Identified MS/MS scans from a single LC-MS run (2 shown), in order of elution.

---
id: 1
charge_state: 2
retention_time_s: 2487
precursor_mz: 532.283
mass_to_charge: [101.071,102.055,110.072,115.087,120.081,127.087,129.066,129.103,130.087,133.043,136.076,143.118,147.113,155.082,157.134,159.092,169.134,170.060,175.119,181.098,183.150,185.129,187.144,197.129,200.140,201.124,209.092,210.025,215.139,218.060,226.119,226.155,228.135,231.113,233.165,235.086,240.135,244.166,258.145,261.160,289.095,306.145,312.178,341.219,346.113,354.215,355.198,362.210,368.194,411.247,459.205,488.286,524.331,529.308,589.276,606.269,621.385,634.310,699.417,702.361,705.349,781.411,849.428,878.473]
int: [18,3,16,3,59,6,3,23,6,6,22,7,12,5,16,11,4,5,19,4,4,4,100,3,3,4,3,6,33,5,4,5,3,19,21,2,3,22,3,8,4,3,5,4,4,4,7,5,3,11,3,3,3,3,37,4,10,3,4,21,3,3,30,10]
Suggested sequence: TLFIGC(+57.02)QPK (99%)
Calculated monoisotopic mass: 1062.5532 Da | Share of listed intensity explained: 63% | Bonds covered: 5 of 8 | From protein: Stabilin-2 (STAB2, Q8WWQ8) | Precursor neutral mass: 1062.551 Da
What each peak is: a2 (187.144); immonium F (120.081); y5 (589.276); b2 (215.139); y7 (849.428); y1-18 (129.103); y2 (244.166); int LF-28 (233.165); y6 (702.361); immonium Q (101.071); y1 (147.113); int LF (261.160); y3-17 (355.198); immonium C(cam) (133.043); y1-17 (130.087); b3 (362.210); y2-18 (226.155); int GC(+57.02) (218.060); y3-18 (354.215); int C(+57.02)Q (289.095); int QP (226.119); b2-18 (197.129); int IGC(+57.02)Q (459.205)

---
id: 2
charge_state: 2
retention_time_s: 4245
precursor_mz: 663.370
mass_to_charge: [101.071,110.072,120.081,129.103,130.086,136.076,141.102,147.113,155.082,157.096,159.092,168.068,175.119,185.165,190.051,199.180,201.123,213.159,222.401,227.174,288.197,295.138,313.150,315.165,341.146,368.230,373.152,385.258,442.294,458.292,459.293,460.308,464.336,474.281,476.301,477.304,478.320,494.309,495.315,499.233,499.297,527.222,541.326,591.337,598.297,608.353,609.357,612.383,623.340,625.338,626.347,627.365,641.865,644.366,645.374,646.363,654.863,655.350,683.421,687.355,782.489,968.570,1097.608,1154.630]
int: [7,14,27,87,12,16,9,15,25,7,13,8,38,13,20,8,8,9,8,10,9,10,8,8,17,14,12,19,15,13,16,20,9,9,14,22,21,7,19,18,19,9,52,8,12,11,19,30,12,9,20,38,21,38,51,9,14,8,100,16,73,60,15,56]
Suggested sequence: (+43.01)-KGEWVALNPLR (99%)
Calculated monoisotopic mass: 1324.7252 Da | Share of listed intensity explained: 37% | Bonds covered: 9 of 10 | From protein: Complement factor H (CFH, P08603) | Precursor neutral mass: 1324.725 Da
What each peak is: y6 (683.421); y7 (782.489); y8 (968.570); y10 (1154.630); y1 (175.119); y5 (612.383); y4 (499.297); y3 (385.258); b3-17 (341.146); y9 (1097.608); y3-17 (368.230); precursor-17^2+ (654.863); immonium W (159.092); int GEW (373.152); b4-17 (527.222)

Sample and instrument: The sample was prepared from Homo sapiens. Experimental condition: material: liver tissue; method: LC-MS/MS, Q Exactive HF. The proteins underwent trypsin digestion. The peptide ions were fragmented by HCD.